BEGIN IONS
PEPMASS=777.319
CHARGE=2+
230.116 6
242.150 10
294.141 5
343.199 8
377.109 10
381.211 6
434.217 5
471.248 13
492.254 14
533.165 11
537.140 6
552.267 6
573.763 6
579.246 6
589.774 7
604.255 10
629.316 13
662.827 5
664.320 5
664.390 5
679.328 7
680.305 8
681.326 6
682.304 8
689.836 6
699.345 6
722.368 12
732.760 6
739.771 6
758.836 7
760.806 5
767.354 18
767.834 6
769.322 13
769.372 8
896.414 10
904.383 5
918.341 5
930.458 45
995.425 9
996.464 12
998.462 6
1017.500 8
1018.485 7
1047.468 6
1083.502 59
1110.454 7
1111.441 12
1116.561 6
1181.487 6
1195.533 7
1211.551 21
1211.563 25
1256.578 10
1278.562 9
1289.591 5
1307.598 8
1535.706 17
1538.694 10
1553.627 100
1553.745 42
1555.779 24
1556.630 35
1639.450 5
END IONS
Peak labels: 492.254 y4; 629.316 y5 +H; 930.458 y8 +PGF; 1017.500 y9 +S; 1278.562 y11 +TC(cam); 377.109 b3 +C(cam)DT; 537.140 b4 +C(cam); 1553.627 parent
Peptide: C(cam)DTC(cam)SPGFHGYPR
Probability: 0.90
Close rivals: none
Elemental formula: C65H92N20O21S2 | Monoisotopic mass: 1552.6187 Da | Matched intensity: 26% | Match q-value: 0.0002 | From protein: Laminin subunit alpha-5 (LAMA5, O15230) | Neutral mass: 1552.623 Da | Residues the ladder does not order: C1-D2, P6-F8, G10-R13

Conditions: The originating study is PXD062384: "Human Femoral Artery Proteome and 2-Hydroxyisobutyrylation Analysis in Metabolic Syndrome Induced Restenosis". Organism(s): Homo sapiens. Digestion of the proteins employed trypsin. Data acquired on timsTOF Pro. Multiply charged fragments may be listed at their singly charged m/z, since the data were charge-deconvoluted.